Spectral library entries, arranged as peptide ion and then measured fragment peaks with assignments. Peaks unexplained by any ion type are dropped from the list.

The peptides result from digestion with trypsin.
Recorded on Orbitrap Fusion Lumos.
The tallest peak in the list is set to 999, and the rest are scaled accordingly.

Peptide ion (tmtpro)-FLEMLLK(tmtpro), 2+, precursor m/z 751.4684
243.13/25 = internal LE
305.21/256 = intact tag
374.17/48 = internal LEM
424.29/292 = a1
451.32/918 = y1
452.28/870 = b1
487.26/34 = internal LEML
537.37/72 = a2
564.40/592 = y2
565.36/405 = b2
666.41/115 = a3
677.49/459 = y3
694.41/999 = b3
742.46/83 = precursor-H2O++
797.45/129 = a4
808.53/408 = y4
825.45/960 = b4
910.54/110 = a5
919.56/40 = y5-H2O
937.57/291 = y5
938.53/949 = b5
1023.62/46 = a6
1050.65/334 = y6
1051.62/606 = b6
Probability correct: 99%

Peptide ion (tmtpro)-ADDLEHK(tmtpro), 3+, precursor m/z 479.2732
110.07/389 = H immonium
267.11/38 = internal EH
294.69/522 = y2++
305.21/125 = intact tag
350.21/141 = y3-H2O++
359.21/59 = y3++
376.25/63 = b1
380.19/16 = internal LEH
451.32/790 = y1
473.27/52 = y5++
491.28/180 = b2
493.25/35 = b6++
521.78/17 = y6-H2O++
530.78/27 = y6++
570.37/21 = y2-H2O
588.38/370 = y2
606.31/999 = b3
691.39/69 = a4
699.41/51 = y3-H2O
717.42/86 = y3
719.39/325 = b4
820.44/85 = a5
848.43/439 = b5
945.53/24 = y5
985.49/16 = b6
Probability correct: 99%

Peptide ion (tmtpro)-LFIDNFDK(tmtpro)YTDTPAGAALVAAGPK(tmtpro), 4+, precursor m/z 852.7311
226.12/115 = internal PAG
274.69/138 = y2++
297.16/121 = internal PAGA
305.22/53 = intact tag
368.19/119 = internal PAGAA
418.30/60 = b1
451.32/215 = y1
548.37/999 = y2
565.37/78 = b2
587.38/45 = y3-H2O
605.39/865 = y3
676.43/388 = y4
747.47/260 = y5
801.46/360 = b8++
846.54/92 = y6
882.99/585 = b9++
907.52/100 = b5
924.51/65 = b10-H2O++
925.01/47 = b10-NH3++
933.52/264 = b10++
982.02/44 = b11-H2O++
991.03/479 = b11++
1032.55/148 = b12-H2O++
1033.05/211 = b12-H2O++ isotope
1041.55/766 = b12++
1125.59/92 = b14++
1154.11/64 = b15++
1154.62/117 = b15++ isotope
1169.61/77 = b7
1189.63/170 = b16++
1225.15/371 = b17++
1281.70/67 = b18++
Probability correct: 99%

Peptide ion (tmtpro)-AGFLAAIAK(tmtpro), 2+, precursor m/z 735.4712
305.21/186 = intact tag
348.26/134 = a1
376.25/459 = b1
389.22/33 = internal GFLA
433.27/190 = b2
451.32/498 = y1
522.36/700 = y2
552.35/210 = a3
580.34/666 = b3
635.44/402 = y3
665.43/137 = a4
693.43/670 = b4
706.48/411 = y4
726.47/42 = precursor-H2O++
764.46/750 = b5
777.52/428 = y5
807.51/60 = a6
835.50/999 = b6
890.60/227 = y6
920.59/61 = a7
948.58/575 = b7
1019.62/303 = b8
1037.66/101 = y7
1094.69/217 = y8
Probability correct: 99%